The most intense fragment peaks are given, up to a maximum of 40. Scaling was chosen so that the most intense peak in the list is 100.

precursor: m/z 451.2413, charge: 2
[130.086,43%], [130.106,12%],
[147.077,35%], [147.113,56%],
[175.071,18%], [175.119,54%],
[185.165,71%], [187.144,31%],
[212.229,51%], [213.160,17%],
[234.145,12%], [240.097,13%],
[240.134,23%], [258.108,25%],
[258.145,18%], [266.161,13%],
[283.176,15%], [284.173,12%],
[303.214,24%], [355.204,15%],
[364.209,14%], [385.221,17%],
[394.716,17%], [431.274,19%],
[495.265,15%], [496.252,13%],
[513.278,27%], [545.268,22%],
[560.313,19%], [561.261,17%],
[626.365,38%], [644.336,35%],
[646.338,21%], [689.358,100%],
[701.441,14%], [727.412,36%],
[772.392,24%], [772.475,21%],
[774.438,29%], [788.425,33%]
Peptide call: SSTLQTHK (confidence 99%)
Modified residues: none; Calculated mass: 900.4665 Da; Precursor error: +1.7 ppm; Bonds covered: 6 of 7
Fragment annotation: 130.086: y1-NH3, 147.077: a2, 147.113: y1, 175.071: b2, 258.108: b3-H2O, 266.161: y2-H2O, 284.173: y2, 355.204: y6-H2O^2+, 364.209: y6^2+, 385.221: y3, 495.265: y4-H2O, 496.252: y4-NH3, 513.278: y4, 626.365: y5, 727.412: y6

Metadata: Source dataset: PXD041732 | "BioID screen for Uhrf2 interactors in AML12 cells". This sample is of Mus musculus origin. The study asks which proteins interact with the ubiquitin ligase Uhrf2 in hepatocytes, since Uhrf2 regulates liver regeneration. AML12 cells with doxycycline-inducible Uhrf2-BioID were biotin-labelled, some also treated with the proteasome inhibitor MG-132, and biotinylated proteins were pulled down with streptavidin for mass spectrometry. Sample conditions: strain: AML12; material: hepatocyte cell line cells; genotype: doxycycline-inducible Uhrf2-BioID; treatment: doxycycline + MG-132; dose: doxycycline 10 ug/ml, MG-132 5 uM; medium: DMEM, 10% FBS, 1% penicillin/streptomycin, 50 uM biotin; extract: streptavidin pull-down of biotinylated proteins. Proteolysis was carried out with trypsin. MS used: Q Exactive HF.